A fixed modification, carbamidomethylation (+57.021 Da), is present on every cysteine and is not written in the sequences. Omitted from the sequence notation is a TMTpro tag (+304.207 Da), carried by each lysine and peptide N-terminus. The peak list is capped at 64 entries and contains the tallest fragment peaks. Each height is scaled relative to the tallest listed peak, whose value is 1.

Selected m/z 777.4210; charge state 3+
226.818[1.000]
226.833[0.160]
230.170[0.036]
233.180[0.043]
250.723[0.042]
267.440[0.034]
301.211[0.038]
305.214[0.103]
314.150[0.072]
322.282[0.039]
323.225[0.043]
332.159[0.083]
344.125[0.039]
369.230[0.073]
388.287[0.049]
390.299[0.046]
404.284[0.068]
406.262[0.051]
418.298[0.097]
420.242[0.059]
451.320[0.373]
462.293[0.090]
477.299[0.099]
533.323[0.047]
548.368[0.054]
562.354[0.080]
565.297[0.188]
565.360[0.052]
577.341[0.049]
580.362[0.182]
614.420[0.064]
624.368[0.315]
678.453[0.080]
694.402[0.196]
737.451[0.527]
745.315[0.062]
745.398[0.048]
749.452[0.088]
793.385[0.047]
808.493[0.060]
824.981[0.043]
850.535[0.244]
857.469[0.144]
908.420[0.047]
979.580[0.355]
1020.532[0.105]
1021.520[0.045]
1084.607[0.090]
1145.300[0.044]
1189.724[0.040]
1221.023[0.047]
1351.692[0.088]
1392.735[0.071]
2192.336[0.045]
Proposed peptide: TAFLIEPSFYYNEK [secure]
Mods: only the fixed ones | Chemical formula: C99[13C]14H166N18[15N]4O30 | Monoisotopic mass: 2329.2491 Da | Mass error: -3.4 ppm | Taxon: Bdellovibrio bacteriovorus | Residues the ladder does not order: P7-F9
Explained peaks: 451.320 = y1 | 580.362 = y2 | 694.402 = y3 | 857.469 = y4 | 1020.532 = y5 | 1351.692 = y8 | 406.262 = b1 | 477.299 = b2 | 624.368 = b3 | 737.451 = b4 | 850.535 = b5 | 979.580 = b6 | 562.354 = y2-18 | 314.150 = PSF-18 internal | 332.159 = PSF internal | 305.214 = intact tag

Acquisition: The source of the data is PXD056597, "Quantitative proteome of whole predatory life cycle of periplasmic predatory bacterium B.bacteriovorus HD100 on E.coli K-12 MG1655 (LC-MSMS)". Material from Bdellovibrio bacteriovorus HD100 was analysed. The sample: strain: HD100 and K-12 MG1655; material: cell pellet; genotype: wild type; medium: Ca/HEPES buffer. Peptides were produced with trypsin as the protease. The instrument used was Orbitrap Fusion Lumos.